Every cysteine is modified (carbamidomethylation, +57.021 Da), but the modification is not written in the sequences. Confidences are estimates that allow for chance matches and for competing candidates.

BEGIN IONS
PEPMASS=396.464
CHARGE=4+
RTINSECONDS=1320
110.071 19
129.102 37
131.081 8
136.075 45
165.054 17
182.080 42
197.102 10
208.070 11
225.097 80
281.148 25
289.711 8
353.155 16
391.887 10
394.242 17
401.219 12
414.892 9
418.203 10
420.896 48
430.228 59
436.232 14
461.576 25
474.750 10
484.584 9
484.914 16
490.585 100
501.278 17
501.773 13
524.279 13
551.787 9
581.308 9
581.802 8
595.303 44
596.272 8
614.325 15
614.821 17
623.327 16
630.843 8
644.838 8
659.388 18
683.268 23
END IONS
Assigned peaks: 182.08 [y1], 281.15 [y2], 418.20 [y3], 659.39 [y5], 394.24 [y6^2], 623.33 [y10^2], 461.58 [y11^3], 490.59 [y12^3], 614.33 [y10-18^2], 614.82 [y10-17^2], 353.16 [internal SHQ], 110.07 [H immonium], 136.08 [Y immonium]
Peptide matches:
1. ISHQSQDKKIHVY, probability 99%
Theoretical neutral mass: 1581.8263 Da | Intensity explained: 41% | Protein: 14 kDa phosphohistidine phosphatase (PHPT1, Q9NRX4) | Protein's organism: Homo sapiens | Observed mass: 1581.827 Da | Order not shown by the fragments: Q4-D7, K9-I10

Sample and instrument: The origin of the sample is Homo sapiens. The fragmentation method was HCD.